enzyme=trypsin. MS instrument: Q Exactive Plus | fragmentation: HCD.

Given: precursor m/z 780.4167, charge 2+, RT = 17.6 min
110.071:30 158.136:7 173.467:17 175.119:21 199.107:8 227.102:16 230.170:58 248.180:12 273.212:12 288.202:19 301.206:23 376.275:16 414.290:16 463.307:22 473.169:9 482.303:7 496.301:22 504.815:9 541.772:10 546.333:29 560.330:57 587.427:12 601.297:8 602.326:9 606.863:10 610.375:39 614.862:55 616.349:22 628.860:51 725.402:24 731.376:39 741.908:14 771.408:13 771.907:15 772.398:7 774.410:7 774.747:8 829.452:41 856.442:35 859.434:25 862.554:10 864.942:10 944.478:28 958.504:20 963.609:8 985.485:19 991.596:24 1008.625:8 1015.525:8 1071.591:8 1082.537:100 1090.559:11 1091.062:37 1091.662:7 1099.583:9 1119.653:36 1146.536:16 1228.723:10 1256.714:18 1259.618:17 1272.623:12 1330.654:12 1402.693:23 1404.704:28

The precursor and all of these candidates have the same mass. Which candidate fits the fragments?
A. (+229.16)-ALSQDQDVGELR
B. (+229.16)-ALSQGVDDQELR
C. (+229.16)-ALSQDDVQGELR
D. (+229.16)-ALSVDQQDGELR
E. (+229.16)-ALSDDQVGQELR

E; (+229.16)-ALSDDQVGQELR. Matches among the b and y ions: 7 for A, 8 for B, 10 for C, 7 for D and 15 for E.

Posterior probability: 99%
Peak annotations: 175.12 y1; 288.20 y2; 602.33 y5; 829.45 y7; 944.48 y8; 1146.54 y10; 1259.62 y11; 301.21 b1; 414.29 b2; 616.35 b4; 731.38 b5; 859.43 b6; 958.50 b7; 1015.53 b8; 1272.62 b10; 273.21 a1; 771.41 prec-H2O(2+); 771.91 prec-NH3(2+); 230.17 whole tag